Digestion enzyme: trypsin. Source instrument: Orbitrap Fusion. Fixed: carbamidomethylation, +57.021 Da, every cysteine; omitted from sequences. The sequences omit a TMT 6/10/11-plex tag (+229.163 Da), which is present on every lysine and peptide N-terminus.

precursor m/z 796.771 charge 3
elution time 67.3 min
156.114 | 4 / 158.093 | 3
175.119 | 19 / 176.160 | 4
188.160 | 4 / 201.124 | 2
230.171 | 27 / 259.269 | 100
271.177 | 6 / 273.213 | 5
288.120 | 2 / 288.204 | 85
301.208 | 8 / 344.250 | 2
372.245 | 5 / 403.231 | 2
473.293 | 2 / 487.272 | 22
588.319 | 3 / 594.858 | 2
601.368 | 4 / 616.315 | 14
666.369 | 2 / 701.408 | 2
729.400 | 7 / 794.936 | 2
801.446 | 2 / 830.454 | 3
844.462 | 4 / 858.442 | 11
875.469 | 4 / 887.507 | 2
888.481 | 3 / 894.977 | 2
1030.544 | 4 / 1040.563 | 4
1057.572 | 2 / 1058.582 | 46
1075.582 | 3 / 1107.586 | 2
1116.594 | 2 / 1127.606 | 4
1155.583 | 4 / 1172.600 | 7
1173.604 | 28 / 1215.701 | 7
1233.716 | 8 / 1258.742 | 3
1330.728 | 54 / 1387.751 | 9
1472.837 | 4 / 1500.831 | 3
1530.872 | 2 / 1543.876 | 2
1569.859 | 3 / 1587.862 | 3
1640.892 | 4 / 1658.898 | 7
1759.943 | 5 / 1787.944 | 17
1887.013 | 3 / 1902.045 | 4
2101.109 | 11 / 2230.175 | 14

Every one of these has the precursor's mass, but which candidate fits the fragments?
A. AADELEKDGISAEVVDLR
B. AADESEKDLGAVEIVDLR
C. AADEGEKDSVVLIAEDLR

Choose A, AADELEKDGISAEVVDLR. Matches among the b and y ions: 26 for A, 11 for B and 10 for C.

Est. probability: 99%
Assigned peaks: 175.12 y1, 288.20 y2, 403.23 y3, 601.37 y5, 801.45 y7, 888.48 y8, 1058.58 y10, 1173.60 y11, 1530.87 y12, 830.45 y13^2, 1902.05 y15, 301.21 b1, 372.25 b2, 487.27 b3, 616.32 b4, 729.40 b5, 858.44 b6, 1215.70 b7, 1330.73 b8, 1387.75 b9, 1500.83 b10, 1587.86 b11, 1658.90 b12, 1787.94 b13, 1887.01 b14, 2101.11 b16, 158.09 y1-NH3, 271.18 y2-NH3, 1569.86 b11-H2O, 1640.89 b12-H2O, 273.21 a1, 344.25 a2, 588.32 a4, 701.41 a5, 1472.84 a10, 1759.94 a13, 201.12 internal IS, 288.12 internal SAE, 473.29 internal KD, 230.17 tag ion